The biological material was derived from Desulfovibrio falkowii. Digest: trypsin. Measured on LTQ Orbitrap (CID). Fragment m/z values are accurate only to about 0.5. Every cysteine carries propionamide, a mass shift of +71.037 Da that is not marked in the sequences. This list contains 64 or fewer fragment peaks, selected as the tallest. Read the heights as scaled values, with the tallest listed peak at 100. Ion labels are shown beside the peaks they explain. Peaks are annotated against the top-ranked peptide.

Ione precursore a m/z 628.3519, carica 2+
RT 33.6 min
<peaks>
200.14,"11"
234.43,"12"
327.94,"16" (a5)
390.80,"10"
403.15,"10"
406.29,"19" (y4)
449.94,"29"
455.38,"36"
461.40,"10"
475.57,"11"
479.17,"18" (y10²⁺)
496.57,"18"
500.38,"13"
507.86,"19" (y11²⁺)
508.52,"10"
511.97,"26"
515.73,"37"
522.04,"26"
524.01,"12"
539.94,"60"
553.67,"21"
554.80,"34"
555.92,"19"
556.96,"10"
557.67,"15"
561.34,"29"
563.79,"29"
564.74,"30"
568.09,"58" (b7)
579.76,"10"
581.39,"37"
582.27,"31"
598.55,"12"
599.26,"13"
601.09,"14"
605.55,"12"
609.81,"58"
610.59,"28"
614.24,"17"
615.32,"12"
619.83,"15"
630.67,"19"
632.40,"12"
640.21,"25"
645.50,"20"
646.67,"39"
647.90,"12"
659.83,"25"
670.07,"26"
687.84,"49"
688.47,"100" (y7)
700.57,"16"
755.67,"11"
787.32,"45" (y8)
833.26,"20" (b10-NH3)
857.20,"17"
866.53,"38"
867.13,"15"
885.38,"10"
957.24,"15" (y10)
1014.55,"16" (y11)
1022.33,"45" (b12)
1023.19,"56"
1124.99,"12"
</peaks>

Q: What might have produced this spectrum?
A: GAIGGLVPGKGDSK, 99%

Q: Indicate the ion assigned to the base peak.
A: m/z 688.47 corresponds to y7, i.e. the last 7 residues (PGKGDSK), charge 1+.